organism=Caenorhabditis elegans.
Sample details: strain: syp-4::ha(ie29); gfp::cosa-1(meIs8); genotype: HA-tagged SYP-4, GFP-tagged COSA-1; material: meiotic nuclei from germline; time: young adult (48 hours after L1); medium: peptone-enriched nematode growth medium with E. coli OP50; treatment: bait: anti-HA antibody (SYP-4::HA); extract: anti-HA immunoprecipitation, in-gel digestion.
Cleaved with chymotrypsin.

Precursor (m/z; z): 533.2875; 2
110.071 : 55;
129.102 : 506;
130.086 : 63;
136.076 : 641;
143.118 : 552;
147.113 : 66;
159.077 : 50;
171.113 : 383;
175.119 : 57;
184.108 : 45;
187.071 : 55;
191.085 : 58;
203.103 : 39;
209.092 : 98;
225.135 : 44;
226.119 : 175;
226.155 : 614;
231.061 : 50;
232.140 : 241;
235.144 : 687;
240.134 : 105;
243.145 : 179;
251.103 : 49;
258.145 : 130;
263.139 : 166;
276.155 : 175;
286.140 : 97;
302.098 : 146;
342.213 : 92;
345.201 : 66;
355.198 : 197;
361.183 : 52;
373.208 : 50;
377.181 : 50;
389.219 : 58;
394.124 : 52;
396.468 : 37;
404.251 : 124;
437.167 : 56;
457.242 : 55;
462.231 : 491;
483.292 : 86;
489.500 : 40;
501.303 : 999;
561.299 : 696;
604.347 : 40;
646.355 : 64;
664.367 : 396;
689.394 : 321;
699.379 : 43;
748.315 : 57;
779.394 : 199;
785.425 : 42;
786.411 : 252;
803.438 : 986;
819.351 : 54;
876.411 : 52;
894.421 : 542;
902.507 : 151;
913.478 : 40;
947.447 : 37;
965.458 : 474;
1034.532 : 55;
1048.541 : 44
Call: YVNKVTEGR
Reliability: confident
Could also be: none in contention
Chemical formula: C46H76N14O15; Theoretical neutral mass: 1064.5615 Da; Intensity explained: 40%; Backbone bonds with an ion: 8 of 8; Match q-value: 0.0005; From protein: Phosphoethanolamine N-methyltransferase 2 (pmt-2, Q22993); Location: 13-21; Species: Caenorhabditis elegans; Peptide ends: one end was not made by the enzyme
Matched peaks:
imm Y: 136.076
y1: 175.119
y2: 232.140
a2: 235.144
b2: 263.139
VNK internal: 342.213
y6^2: 345.201
y3: 361.183
b3: 377.181
y4: 462.231
y5: 561.299
b5: 604.347
y6: 689.394
y7-18: 785.425
y7-17: 786.411
y7: 803.438
y8: 902.507